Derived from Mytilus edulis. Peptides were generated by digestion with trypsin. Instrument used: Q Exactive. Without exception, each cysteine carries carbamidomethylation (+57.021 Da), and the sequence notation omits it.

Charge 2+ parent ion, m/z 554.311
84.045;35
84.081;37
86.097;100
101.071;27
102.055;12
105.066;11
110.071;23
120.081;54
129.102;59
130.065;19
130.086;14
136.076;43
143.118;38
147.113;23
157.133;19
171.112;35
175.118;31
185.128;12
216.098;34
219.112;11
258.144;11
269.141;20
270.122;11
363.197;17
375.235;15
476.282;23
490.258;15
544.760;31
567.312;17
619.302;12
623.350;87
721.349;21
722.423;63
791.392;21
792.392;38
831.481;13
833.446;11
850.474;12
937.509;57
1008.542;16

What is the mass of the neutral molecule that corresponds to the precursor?
1106.607 Da, from (m/z − 1.00728) × 2.

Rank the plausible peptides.
VASQVFLSTR, high, 85%; VASQVFISTR, very low, 10%
I/L variants: identical fragment masses.

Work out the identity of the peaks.
84.05 (immonium Q-NH3); 86.10 (immonium L/I); 101.07 (immonium Q); 120.08 (immonium F); 143.12 (a2); 171.11 (b2); 175.12 (y1); 216.10 (int SQ); 258.14 (b3); 363.20 (y3); 476.28 (y4); 623.35 (y5); 722.42 (y6); 833.45 (y7-NH3); 850.47 (y7); 937.51 (y8); 1008.54 (y9)

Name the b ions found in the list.
b2 and b3.

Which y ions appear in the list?
y1, y3, y4, y5, y6, y7, y8 and y9.

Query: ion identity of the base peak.
The annotation at m/z 86.097 is immonium L/I, which stands for the immonium ion of leucine or isoleucine.